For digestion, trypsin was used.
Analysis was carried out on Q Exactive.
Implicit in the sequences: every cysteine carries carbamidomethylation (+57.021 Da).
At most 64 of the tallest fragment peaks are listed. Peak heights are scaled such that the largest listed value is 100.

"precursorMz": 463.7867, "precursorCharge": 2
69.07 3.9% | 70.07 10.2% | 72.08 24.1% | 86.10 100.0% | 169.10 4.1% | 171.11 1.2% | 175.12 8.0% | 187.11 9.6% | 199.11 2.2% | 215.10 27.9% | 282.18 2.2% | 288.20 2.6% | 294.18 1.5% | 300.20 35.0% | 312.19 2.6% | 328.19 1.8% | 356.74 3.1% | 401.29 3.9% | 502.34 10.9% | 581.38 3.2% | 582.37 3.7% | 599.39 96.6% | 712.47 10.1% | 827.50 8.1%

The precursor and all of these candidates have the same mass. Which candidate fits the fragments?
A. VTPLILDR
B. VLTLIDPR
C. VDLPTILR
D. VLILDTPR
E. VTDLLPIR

Option C. The matched b and y ions number 2 for A, 2 for B, 11 for C, 2 for D and 3 for E.

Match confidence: confident
Annotation:
| m/z | ion |
|---|---|
| 70.07 | Imm-P |
| 72.08 | Imm-V |
| 86.10 | Imm-L/I |
| 171.11 | internal-PT-28 |
| 175.12 | y1 |
| 187.11 | a2 |
| 199.11 | internal-PT |
| 215.10 | b2 |
| 288.20 | y2 |
| 294.18 | internal-LPT-18 |
| 300.20 | y5^2+ |
| 312.19 | internal-LPT |
| 328.19 | b3 |
| 356.74 | y6^2+ |
| 401.29 | y3 |
| 502.34 | y4 |
| 581.38 | y5-18 |
| 582.37 | y5-17 |
| 599.39 | y5 |
| 712.47 | y6 |
| 827.50 | y7 |